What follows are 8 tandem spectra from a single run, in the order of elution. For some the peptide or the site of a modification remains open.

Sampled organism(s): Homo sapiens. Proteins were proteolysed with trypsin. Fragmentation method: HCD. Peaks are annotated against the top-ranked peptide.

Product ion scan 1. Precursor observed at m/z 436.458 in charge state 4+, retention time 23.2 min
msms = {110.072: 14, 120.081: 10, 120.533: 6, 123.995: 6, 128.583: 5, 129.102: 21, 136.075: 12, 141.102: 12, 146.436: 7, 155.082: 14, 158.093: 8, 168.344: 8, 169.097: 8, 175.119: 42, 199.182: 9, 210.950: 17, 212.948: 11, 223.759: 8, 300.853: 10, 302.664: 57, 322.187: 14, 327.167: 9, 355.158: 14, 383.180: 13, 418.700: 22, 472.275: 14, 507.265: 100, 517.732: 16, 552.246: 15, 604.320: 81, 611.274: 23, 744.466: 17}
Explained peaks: 175.119 [y1 +R], 322.187 [y2 +F], 507.265 [y4 +AN], 604.320 [y5 +P], 302.664 [y5(2+)], 611.274 [b5], 383.180 [b7(2+) +PG], 418.700 [b8(2+) +A], 158.093 [y1-17], 355.158 [b3-18], 517.732 [b10-18(2+)], 141.102 [internal PA-28], 155.082 [internal PG], 169.097 [internal PA], 110.072 [imm(H)], 120.081 [imm(F)]
Peptide candidates: {"KDETHPGAQ(deam)SSPANFR": "90%"}
Protein match: Pyrin and HIN domain-containing protein 1 (PYHIN1, Q6K0P9)
Protein positions: 454-469
Organism: Homo sapiens

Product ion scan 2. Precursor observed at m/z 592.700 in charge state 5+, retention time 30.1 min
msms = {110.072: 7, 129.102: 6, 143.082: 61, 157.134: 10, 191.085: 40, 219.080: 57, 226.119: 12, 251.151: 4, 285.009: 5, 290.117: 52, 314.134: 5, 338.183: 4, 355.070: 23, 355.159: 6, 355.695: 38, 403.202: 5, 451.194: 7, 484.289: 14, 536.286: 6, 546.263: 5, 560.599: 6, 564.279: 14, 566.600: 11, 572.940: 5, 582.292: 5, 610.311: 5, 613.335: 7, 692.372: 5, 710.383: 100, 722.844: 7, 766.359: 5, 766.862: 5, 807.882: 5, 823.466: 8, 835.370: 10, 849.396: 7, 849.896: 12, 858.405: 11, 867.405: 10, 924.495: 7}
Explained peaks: 484.289 [y4], 613.335 [y5 +E], 710.383 [y6 +P], 355.695 [y6(2+)], 823.466 [y7 +L], 219.080 [b2 +SM], 290.117 [b3 +A], 403.202 [b4 +L], 129.102 [y1-18], 692.372 [y6-18], 867.405 [b8-18], 191.085 [a2], 226.119 [internal PQ], 251.151 [internal HL], 314.134 [internal PSE], 338.183 [internal SHL], 355.159 [internal PQE], 451.194 [internal PESH], 564.279 [internal PESHL], 110.072 [imm(H)]
Peptide candidates: {"SMALPQEQSQHPKPSEASTTLPESHLK with an M+1 precursor": "90%"}
Protein match: Pyrin and HIN domain-containing protein 1 (PYHIN1, Q6K0P9)
Protein positions: 411-437
Organism: Homo sapiens

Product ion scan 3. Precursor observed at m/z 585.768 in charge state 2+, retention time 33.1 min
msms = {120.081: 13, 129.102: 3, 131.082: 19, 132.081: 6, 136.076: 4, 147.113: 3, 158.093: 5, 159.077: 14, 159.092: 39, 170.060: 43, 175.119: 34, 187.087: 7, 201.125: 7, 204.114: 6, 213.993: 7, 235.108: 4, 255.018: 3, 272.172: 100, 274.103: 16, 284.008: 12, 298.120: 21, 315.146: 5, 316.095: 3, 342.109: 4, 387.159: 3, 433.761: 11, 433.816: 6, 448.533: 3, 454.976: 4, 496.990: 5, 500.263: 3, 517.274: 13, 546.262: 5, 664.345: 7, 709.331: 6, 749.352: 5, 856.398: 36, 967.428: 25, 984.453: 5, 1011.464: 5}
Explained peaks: 175.119 [y1 +R], 546.262 [y4 +QNQ(deam)], 709.331 [y5 +Y], 856.398 [y6 +F], 984.453 [y7 +Q], 315.146 [b2 +WQ], 158.093 [y1-17], 967.428 [y7-17], 298.120 [b2-17], 120.081 [imm(F)], 136.076 [imm(Y)], 159.092 [imm(W)]
Peptide candidates: {"WQFYQNQ(deam)R": "50%", "WQFYQ(deam)NQR": "35%", "WQFYQN(deam)QR": "10%"}
Protein match: Keratin, type II cuticular Hb5 (KRT85, P78386)
Protein positions: 155-162
Organism: Homo sapiens

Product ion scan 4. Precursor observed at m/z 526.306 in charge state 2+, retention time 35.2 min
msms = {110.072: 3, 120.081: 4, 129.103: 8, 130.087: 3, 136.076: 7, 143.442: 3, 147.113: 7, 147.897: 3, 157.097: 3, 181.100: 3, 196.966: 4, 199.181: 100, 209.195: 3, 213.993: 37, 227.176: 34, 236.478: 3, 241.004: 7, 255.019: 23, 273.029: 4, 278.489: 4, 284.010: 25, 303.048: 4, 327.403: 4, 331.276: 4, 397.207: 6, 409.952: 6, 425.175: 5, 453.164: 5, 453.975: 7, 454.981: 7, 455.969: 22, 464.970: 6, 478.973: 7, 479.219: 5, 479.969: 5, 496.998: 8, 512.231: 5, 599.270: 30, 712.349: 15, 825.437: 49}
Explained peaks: 147.113 [y1 +K], 397.207 [y3 +YS], 512.231 [y4 +N(deam)], 599.270 [y5 +S], 712.349 [y6 +I], 825.437 [y7 +I], 227.176 [b2 +II], 129.103 [y1-18], 130.087 [y1-17], 199.181 [a2], 453.164 [internal SN(deam)YS], 136.076 [imm(Y)]
Peptide candidates: {"IIIISN(deam)YSK": "99%"}
Protein match: Pyrin and HIN domain-containing protein 1 (PYHIN1, Q6K0P9)
Protein positions: 268-276
Organism: Homo sapiens

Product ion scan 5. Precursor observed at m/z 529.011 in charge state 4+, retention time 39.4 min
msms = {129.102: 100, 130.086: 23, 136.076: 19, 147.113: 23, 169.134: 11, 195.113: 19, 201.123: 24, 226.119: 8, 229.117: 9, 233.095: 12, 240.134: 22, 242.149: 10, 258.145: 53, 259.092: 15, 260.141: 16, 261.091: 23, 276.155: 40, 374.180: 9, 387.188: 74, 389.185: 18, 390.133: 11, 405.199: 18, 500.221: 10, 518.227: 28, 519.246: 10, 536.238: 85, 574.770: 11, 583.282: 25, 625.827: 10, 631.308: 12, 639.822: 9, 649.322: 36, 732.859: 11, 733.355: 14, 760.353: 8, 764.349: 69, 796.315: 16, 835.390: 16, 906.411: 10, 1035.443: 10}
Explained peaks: 147.113 [y1 +K], 276.155 [y2 +E], 405.199 [y3 +E], 536.238 [y4 +M], 649.322 [y5 +L], 764.349 [y6 +D], 835.390 [y7 +A], 260.141 [b2 +MK], 389.185 [b3 +E], 518.227 [b4 +E], 796.315 [b6 +YD], 519.246 [b8(2+) +KI], 583.282 [b9(2+) +Q], 639.822 [b10(2+) +I], 732.859 [b12(2+) +AD], 129.102 [y1-18], 130.086 [y1-17], 258.145 [y2-18], 387.188 [y3-18], 631.308 [y5-18], 500.221 [b4-18], 906.411 [b7-18], 574.770 [b9-17(2+)], 201.123 [internal DL-28], 229.117 [internal DL], 233.095 [internal ME-28], 242.149 [internal IQ], 259.092 [internal EE], 261.091 [internal ME], 390.133 [internal MEE], 136.076 [imm(Y)], 733.355 [b12(2+) isotope]
Peptide candidates: {"MKEEYDKIQIADLMEEK": "99%"}
Protein match: Pyrin and HIN domain-containing protein 1 (PYHIN1, Q6K0P9)
Protein positions: 39-55
Organism: Homo sapiens

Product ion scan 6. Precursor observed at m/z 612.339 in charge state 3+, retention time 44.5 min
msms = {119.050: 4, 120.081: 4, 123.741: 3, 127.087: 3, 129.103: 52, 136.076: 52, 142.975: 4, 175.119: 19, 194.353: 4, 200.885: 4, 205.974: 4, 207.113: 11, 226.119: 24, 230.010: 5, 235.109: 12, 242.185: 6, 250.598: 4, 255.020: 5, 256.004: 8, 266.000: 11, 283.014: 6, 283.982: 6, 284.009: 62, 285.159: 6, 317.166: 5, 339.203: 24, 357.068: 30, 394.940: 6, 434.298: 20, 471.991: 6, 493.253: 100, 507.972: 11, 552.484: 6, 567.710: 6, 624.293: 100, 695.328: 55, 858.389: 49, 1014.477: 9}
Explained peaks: 175.119 [y1 +R], 493.253 [y4 +GFN], 624.293 [y5 +M], 695.328 [y6 +A], 858.389 [y7 +Y], 1014.477 [y9 +GV], 242.185 [b2 +LK], 207.113 [internal YA-28], 226.119 [internal PQ], 235.109 [internal YA], 339.203 [internal PQL], 120.081 [imm(F)], 136.076 [imm(Y)]
Peptide candidates: {"LKPQLLQGVYAMGFNR": "90%"}

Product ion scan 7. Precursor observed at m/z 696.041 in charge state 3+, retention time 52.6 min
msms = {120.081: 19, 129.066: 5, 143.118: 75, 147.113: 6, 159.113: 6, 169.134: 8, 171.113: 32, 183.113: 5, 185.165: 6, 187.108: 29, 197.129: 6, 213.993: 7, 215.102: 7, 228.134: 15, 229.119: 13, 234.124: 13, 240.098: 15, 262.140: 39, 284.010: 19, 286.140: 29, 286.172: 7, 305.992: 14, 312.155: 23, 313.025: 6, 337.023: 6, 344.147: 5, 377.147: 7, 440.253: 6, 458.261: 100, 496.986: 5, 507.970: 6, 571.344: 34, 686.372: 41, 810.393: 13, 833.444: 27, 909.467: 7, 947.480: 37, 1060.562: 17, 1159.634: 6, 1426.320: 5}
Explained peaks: 147.113 [y1 +K], 262.140 [y2 +D], 458.261 [y4 +PV], 571.344 [y5 +L], 286.172 [y5(2+)], 686.372 [y6 +D], 833.444 [y7 +F], 947.480 [y8 +N], 1060.562 [y9 +I], 1159.634 [y10 +V], 171.113 [b2 +GI], 286.140 [b3 +D], 440.253 [y4-18], 810.393 [b8-18], 909.467 [b9-18], 143.118 [a2], 159.113 [internal VS-28], 169.134 [internal PV-28], 187.108 [internal VS], 197.129 [internal PV], 215.102 [internal DV], 228.134 [internal QV], 229.119 [internal ID], 312.155 [internal PVD], 344.147 [internal DVE], 377.147 [internal NFD], 120.081 [imm(F)]
Peptide candidates: {"GIDVEQVSVVINFDLPVDK": "99%"}

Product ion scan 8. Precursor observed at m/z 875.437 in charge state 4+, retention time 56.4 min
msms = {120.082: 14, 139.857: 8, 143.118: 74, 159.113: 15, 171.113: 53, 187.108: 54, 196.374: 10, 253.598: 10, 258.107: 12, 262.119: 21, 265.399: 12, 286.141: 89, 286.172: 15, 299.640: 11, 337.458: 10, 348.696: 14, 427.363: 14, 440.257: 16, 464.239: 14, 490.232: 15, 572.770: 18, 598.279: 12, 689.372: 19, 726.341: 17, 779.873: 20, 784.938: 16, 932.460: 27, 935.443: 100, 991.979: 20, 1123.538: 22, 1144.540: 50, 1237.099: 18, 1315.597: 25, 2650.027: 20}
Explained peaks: 689.372 [y5], 932.460 [y7 +NE], 1144.540 [y9 +PD], 572.770 [y9(2+)], 1315.597 [y11 +GN], 779.873 [y13(2+) +KD], 935.443 [y16(2+) +PVD], 991.979 [y17(2+) +L], 171.113 [b2 +GI], 286.141 [b3 +D], 143.118 [a2], 159.113 [internal VS-28], 187.108 [internal VS], 258.107 [internal EQ], 262.119 [internal NF], 490.232 [internal INFD], 120.082 [imm(F)]
Peptide candidates: {"GIDVEQVSVVINFDLPVDKDGNPDNETYLHR with an M+1 precursor": "90%"}